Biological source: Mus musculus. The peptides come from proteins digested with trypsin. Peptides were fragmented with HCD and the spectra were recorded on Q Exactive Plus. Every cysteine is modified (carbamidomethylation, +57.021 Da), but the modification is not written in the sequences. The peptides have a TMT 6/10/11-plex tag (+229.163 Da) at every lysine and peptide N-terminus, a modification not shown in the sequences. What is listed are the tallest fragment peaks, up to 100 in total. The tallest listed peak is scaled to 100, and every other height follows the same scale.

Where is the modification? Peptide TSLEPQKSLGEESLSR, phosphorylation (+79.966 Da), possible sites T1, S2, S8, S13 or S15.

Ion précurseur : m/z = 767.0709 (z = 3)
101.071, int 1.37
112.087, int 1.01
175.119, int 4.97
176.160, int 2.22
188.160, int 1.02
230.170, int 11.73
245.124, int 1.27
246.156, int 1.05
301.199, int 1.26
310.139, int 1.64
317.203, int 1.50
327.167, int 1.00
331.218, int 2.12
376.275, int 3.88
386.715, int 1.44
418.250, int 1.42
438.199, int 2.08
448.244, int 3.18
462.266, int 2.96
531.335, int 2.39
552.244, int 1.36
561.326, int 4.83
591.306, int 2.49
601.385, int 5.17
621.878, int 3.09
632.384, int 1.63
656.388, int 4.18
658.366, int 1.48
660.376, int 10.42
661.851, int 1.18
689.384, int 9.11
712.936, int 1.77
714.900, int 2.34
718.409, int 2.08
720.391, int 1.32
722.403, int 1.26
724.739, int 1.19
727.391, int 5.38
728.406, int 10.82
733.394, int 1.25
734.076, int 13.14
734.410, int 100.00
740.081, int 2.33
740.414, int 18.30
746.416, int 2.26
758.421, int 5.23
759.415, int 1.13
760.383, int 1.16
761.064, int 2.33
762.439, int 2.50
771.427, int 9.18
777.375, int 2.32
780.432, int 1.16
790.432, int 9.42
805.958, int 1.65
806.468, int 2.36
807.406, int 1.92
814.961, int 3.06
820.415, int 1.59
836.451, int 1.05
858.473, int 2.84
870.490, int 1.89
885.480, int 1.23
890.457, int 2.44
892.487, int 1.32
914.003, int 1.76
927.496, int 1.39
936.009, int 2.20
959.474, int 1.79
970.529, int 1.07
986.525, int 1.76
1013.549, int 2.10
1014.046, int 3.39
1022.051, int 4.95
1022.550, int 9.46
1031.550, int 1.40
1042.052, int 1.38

The modification lies on S8, hence TSLEPQKS[Phospho]LGEESLSR. Ion(s) y4 at 462.266, y5 at 591.306 and b10(2+) at 790.432: match for S8, no match for S13. Localization to S8 is in line with b3 at 531.335, b7(2+) at 621.878 and b4 at 660.376; localization to S2 is not. The fragment evidence, b3 at 531.335, b7(2+) at 621.878 and b4 at 660.376, agrees with S8 but not with T1.

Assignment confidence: confident, 99%
Ion assignments: 175.119 -> y1; 462.266 -> y4; 591.306 -> y5; 777.375 -> y7; 890.457 -> y8; 820.415 -> y12(2+); 331.218 -> b1; 418.250 -> b2; 531.335 -> b3; 660.376 -> b4; 885.480 -> b6; 621.878 -> b7(2+); 790.432 -> b10(2+); 245.124 -> y2-17; 959.474 -> y9-98; 771.427 -> y12-98(2+); 892.487 -> y14-98(2+); 936.009 -> y15-98(2+); 656.388 -> b8-98(2+); 712.936 -> b9-98(2+); 805.958 -> b11-98(2+); 870.490 -> b12-98(2+); 914.003 -> b13-98(2+); 970.529 -> b14-98(2+); 1014.046 -> b15-98(2+); 632.384 -> a4; 734.410 -> p-98(3+); 761.064 -> p-18(3+); 101.071 -> Q immonium; 112.087 -> R-17 immonium; 230.170 -> cleaved tag